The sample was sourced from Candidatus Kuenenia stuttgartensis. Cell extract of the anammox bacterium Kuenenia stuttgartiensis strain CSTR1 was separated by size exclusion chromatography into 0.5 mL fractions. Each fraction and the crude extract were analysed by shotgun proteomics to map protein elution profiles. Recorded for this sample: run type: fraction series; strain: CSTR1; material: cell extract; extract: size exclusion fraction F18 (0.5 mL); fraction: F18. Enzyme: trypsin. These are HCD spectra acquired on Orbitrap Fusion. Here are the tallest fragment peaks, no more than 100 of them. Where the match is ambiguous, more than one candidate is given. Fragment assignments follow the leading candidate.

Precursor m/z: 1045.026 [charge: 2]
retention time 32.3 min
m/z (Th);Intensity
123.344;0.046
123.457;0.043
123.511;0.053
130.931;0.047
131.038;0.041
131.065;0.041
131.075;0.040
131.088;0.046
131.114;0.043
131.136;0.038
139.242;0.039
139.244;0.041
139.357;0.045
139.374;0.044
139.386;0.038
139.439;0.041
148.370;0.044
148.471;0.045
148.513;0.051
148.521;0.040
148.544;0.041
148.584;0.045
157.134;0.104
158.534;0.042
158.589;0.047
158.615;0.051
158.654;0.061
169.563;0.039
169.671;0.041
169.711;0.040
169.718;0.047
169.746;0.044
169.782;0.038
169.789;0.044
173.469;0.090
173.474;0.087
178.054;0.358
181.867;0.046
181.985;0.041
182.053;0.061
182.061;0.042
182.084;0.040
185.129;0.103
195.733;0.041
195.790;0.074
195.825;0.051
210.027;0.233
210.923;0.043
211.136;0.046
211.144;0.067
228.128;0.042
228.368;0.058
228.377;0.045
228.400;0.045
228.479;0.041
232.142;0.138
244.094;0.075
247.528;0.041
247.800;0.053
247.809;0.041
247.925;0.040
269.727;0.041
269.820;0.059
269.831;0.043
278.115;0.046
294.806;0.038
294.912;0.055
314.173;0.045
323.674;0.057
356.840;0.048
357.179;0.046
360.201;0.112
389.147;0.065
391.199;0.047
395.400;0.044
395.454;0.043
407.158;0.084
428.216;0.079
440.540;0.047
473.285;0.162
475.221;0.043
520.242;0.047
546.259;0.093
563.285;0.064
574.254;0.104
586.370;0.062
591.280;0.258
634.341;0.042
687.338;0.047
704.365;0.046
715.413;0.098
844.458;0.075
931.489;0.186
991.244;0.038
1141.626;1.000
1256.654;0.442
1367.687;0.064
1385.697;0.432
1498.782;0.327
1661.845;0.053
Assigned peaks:
157.13  a2
185.13  b2
211.14  int(PL)
232.14  y2
244.09  int(EN)
278.12  int(NY)
314.17  b3
357.18  int(IEN)
360.20  y3
389.15  int(ENY-18)
391.20  int(NYL)
407.16  int(ENY)
428.22  b4
473.29  y4
520.24  int(IENY)
563.29  a5
574.25  b5-17
586.37  y5
591.28  b5
687.34  b6-17
704.37  b6
715.41  y6
844.46  y7
931.49  y8
1141.63  y10
1256.65  y11
1367.69  y12-18
1385.70  y12
1498.78  y13
1661.85  y14
Peptide call: AIENYLEDPLSEEILQGR
Probability: 0.99
Could also be: -
Molecular formula: C91H145N23O33
Matched intensity: 54%
Cleavages seen: 14 of 17
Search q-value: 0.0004
From protein: Chaperone protein ClpB (clpC, Q1Q1E8)
Residues: 773-790
Species: Kuenenia stuttgartiensis
Neutral mass: 2088.037 Da